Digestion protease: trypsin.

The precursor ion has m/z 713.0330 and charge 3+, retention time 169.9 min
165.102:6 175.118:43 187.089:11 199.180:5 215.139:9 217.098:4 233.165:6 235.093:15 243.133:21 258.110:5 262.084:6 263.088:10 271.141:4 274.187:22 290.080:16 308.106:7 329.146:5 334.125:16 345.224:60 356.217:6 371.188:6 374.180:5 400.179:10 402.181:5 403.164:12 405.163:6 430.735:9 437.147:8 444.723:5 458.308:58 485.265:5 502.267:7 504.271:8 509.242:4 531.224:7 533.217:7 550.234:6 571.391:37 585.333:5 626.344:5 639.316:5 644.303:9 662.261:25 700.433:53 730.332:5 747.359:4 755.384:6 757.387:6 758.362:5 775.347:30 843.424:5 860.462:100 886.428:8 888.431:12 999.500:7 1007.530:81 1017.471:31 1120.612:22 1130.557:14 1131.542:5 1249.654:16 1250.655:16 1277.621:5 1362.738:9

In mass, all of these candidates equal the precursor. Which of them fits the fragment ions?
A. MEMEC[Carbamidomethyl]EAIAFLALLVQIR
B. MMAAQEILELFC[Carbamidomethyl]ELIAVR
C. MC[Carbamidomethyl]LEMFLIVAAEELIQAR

MMAAQEILELFC[Carbamidomethyl]ELIAVR, listed as B.

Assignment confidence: 99%
Assignments:
y7 860.46
y8 1007.53
y3 345.22
y4 458.31
y6 700.43
y1 175.12
y5 571.39
b9 1017.47
b7 775.35
b6 662.26
y9 1120.61
y2 274.19
int. EI 243.13
y10 isotope 1250.66
int. C[Carbamidomethyl]E 290.08
b3 334.13
y10 1249.65
a2 235.09
b10 1130.56
int. C[Carbamidomethyl]EL 403.16
b8 888.43
int. AAQE 400.18
b2 263.09
y11 1362.74
int. EI-CO 215.14
y7²⁺ 430.74
int. FC[Carbamidomethyl]E 437.15
y8²⁺ 504.27
int. FC[Carbamidomethyl] 308.11
b5 533.22
b4 405.16
int. ELFC[Carbamidomethyl] 550.23
int. C[Carbamidomethyl]E-CO 262.08
int. EIL 356.22
int. MAAQ 402.18
int. AQE 329.15
int. QE 258.11
b11 1277.62
int. AAQ 271.14